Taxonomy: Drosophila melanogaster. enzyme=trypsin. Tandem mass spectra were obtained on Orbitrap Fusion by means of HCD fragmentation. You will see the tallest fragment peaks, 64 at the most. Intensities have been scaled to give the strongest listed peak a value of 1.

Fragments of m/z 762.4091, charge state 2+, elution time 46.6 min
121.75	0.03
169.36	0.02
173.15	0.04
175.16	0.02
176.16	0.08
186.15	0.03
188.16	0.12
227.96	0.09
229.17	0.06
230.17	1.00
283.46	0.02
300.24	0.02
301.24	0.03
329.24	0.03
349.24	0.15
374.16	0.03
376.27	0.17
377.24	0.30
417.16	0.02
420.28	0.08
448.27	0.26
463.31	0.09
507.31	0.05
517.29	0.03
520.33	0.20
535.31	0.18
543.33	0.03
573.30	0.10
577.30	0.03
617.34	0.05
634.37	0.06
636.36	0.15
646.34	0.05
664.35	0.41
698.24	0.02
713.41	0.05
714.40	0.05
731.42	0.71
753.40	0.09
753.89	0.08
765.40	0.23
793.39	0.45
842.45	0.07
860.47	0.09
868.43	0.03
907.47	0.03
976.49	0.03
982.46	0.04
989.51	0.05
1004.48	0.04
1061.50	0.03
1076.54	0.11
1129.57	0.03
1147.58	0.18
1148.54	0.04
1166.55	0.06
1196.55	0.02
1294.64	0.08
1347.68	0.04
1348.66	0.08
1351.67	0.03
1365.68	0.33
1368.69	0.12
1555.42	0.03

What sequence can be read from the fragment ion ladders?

A precursor at m/z 762.4091 with charge 2+ means a neutral mass of 1522.804 Da.

y series read C-terminus first; origin at water plus a proton (19.018):
y1 376.27: +357.25 = K(+229.16)
y2 463.31: +87.04 = S
y3 520.33: +57.02 = G
y4 634.37: +114.04 = N
y5 731.42: +97.05 = P
y6 860.47: +129.05 = E
y7 989.51: +129.04 = E
y8 1076.54: +87.03 = S
y9 1147.58: +71.04 = A
Gap between the last y ion and the whole peptide (MH+): 376.23 = F with the terminal +229.16

b ions in order from the N-terminus, measured from a proton (1.007):
b1 377.24: +376.23 = F with the terminal +229.16
b2 448.27: +71.03 = A
b3 535.31: +87.04 = S
b4 664.35: +129.04 = E
b5 793.39: +129.04 = E
b7 1004.48: +211.09 = tentatively N + P, order unknown
b8 1061.50: +57.02 = G
b9 1148.54: +87.04 = S
Last b -> MH+ - H2O (whole peptide): 357.26 = K(+229.16)

The matching peptide is (+229.16)-FASEEPNGSK(+229.16); 1522.803 Da is its calculated mass.

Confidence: very high, 99%
Fragment assignments:
* 230.17 = tag ion
* 349.24 = a1
* 376.27 = y1
* 377.24 = b1
* 417.16 = int. ASEE
* 420.28 = a2
* 448.27 = b2
* 463.31 = y2
* 507.31 = a3
* 517.29 = b3-18
* 520.33 = y3
* 535.31 = b3
* 617.34 = y4-17
* 634.37 = y4
* 636.36 = a4
* 646.34 = b4-18
* 664.35 = b4
* 713.41 = y5-18
* 714.40 = y5-17
* 731.42 = y5
* 753.40 = parent-18(2+)
* 753.89 = parent-17(2+)
* 765.40 = a5
* 793.39 = b5
* 842.45 = y6-18
* 860.47 = y6
* 976.49 = a7
* 989.51 = y7
* 1004.48 = b7
* 1061.50 = b8
* 1076.54 = y8
* 1129.57 = y9-18
* 1147.58 = y9
* 1148.54 = b9